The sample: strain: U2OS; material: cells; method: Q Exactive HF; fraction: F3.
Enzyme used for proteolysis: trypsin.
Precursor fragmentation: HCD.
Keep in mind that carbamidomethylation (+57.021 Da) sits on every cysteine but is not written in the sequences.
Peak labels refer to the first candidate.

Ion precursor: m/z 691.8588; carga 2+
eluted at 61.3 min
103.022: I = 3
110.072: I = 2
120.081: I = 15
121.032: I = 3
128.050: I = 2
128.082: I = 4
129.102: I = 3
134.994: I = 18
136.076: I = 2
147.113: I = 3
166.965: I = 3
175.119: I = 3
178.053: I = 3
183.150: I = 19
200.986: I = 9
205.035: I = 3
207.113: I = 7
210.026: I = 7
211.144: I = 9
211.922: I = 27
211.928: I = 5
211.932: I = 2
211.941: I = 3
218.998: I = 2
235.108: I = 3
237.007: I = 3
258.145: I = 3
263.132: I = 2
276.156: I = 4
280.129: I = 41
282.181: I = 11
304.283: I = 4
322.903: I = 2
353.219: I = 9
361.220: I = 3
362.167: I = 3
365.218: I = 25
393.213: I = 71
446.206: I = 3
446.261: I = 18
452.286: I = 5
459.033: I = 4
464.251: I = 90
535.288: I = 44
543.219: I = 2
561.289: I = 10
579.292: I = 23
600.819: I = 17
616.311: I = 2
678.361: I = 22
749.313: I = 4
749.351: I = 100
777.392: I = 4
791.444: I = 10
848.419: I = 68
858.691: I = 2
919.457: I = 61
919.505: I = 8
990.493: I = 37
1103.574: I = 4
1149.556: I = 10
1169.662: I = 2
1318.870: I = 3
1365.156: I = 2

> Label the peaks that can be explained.
147.113 y1 +K | 276.156 y2 +E | 446.261 y4 +GL | 561.289 y5 +D | 749.351 y7 +GM | 848.419 y8 +V | 919.457 y9 +A | 990.493 y10 +A | 1103.574 y11 +L | 600.819 y12 2+ +P | 280.129 b3 +[-17.0265]-QAP | 393.213 b4 +L | 464.251 b5 +A | 535.288 b6 +A | 129.102 y1-H2O | 258.145 y2-H2O | 365.218 a4 | 183.150 int. PL-CO | 211.144 int. PL | 282.181 int. APL | 353.219 int. APLA | 452.286 int. PLAAV

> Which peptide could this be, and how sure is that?
[-17.0265]-QAPLAAVGMDGLEK [99%]

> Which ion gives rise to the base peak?
The peak at m/z 749.351 is assigned to y7, which represents the last 7 residues (GMDGLEK), charge 1+.

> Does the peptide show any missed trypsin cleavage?
No, none.

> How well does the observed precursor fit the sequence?
Calculated m/z: 691.8529; error: +8.6 ppm.